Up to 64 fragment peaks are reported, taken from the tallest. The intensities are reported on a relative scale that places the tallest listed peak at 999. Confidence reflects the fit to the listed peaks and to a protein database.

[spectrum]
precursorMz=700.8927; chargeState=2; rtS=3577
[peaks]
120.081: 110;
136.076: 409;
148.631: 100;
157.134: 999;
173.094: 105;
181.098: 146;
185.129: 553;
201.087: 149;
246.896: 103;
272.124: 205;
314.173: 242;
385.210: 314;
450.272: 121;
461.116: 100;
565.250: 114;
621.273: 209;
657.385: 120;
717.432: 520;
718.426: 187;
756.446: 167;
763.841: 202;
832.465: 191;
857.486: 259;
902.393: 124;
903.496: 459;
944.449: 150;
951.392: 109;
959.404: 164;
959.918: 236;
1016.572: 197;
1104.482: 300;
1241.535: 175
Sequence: IAEAIADPAVVGFK [0.99]
Mods: none
Formula: C65H105N15O19
Calculated monoisotopic mass: 1399.7711 Da
Precursor error: -0.2 ppm
Explained intensity: 55%
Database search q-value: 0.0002
Protein: Glutamine synthetase (AO090020000217, Q2U4S9)
Species: Aspergillus oryzae
Precursor neutral mass: 1399.771 Da
Residues whose order the peaks leave open: I1-A2, P8-V10, V11-K14
Fragment matches: 120.081 [imm F], 157.134 [a2], 173.094 [int. AE-CO], 185.129 [b2], 201.087 [int. AE], 272.124 [int. AEA], 314.173 [b3], 385.210 [b4], 450.272 [y4], 717.432 [y7], 832.465 [y8], 903.496 [y9], 1016.572 [y10]

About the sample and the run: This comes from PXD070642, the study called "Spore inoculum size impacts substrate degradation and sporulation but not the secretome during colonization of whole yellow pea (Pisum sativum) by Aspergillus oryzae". The study's record names Lathyrus oleraceus and Aspergillus oryzae RIB40. The study asks how spore inoculum size affects solid-state fermentation of whole yellow pea by Aspergillus oryzae, grown for 7 days. Aqueous extracts of colonized peas from different inoculum sizes were compared by secretome proteomics, alongside enzyme assays, colonization, biomass loss and sporulation. Recorded for this sample: material: aqueous extract of colonized pea; time: 7 days; medium: whole yellow pea (solid-state fermentation). Proteins were cut into peptides with trypsin. Measured on Orbitrap Exploris 480.